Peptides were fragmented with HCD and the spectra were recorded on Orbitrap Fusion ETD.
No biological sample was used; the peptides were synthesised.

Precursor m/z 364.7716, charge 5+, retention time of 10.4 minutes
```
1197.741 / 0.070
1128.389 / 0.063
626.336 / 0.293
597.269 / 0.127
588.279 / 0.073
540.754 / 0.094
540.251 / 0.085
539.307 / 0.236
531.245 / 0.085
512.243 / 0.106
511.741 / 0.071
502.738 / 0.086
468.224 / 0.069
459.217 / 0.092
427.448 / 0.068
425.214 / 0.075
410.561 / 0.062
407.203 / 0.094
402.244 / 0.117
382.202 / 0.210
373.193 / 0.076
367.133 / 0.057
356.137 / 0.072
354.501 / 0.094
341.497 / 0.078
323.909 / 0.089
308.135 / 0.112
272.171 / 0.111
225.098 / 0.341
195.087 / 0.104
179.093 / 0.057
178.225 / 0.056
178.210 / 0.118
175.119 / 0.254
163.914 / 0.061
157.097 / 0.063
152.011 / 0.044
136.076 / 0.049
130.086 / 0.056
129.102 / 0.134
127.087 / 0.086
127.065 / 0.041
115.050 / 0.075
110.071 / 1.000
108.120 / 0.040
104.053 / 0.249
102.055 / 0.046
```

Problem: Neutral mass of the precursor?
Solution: With 1.00728 as the proton mass, (m/z − 1.00728) × 5 = 1818.822 Da.

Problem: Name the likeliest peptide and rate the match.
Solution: MSHTVAGGGSGDHSHQVR - firm

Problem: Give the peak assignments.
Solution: 104.05: imm M, 110.07: imm H, 115.05: int(GG), 175.12: y1, 225.10: int(SH), 341.50: y9+++, 356.14: b3, 373.19: y6-H2O++, 382.20: y6++, 402.24: y3, 425.21: int(SHTV), 459.22: y8-H2O++, 468.22: y8++, 502.74: y9-H2O++, 511.74: y9++, 531.25: y10-H2O++, 539.31: y4, 540.25: y10++, 540.75: y10++ M+1, 597.27: y12++, 626.34: y5

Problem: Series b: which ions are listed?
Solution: b3.

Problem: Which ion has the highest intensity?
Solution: Ion imm H is the peak at m/z 110.071: the immonium ion of histidine.